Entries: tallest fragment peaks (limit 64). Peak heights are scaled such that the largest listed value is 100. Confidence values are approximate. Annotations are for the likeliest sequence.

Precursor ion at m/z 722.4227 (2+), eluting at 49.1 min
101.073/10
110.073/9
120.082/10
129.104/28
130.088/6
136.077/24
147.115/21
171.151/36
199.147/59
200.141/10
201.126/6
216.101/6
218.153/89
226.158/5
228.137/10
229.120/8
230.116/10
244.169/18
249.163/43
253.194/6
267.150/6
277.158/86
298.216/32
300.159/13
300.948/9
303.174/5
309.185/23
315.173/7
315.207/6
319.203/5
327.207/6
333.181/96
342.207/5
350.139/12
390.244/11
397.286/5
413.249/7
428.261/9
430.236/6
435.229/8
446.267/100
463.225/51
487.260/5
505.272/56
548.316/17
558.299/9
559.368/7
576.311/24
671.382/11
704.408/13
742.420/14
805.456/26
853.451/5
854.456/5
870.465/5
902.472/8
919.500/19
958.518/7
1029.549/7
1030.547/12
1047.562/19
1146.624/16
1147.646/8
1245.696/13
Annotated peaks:
y1 +K	147.115
y2 +A	218.153
y3 +T	319.203
y7	805.456
y8 +N	919.500
y9 +Q	1047.562
y10 +V	1146.624
y11 +V	1245.696
b2 +VV	199.147
b3 +V	298.216
b4 +V	397.286
y1-18	129.104
y1-17	130.088
y2-18	200.141
y2-17	201.126
y8-17	902.472
y9-18	1029.549
a2	171.151
internal-VVQ	327.207
internal-PEFL	487.260
immonium Q	101.073
immonium F	120.082
Best match: VVVVQNPEFLTAK
ID confidence: near certain, 99%
Competing matches: none
Modified residues: none
Molecular formula: C67H110N16O19
Precursor error: +12.1 ppm
Backbone bonds with an ion: 8 of 12
Neutral mass: 1442.831 Da
Order not fixed by the main ion series: P7-L10

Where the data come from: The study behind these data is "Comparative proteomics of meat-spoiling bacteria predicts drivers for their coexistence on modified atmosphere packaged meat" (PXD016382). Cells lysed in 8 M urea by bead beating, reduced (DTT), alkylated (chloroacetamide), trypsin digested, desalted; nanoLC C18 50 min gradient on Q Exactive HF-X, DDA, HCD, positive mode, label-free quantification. The sample: material: bacterial cells; medium: meat simulation medium; time: exponential growth phase. Protein digestion was performed with trypsin. Note that the data were acquired on Q Exactive HF-X with HCD fragmentation.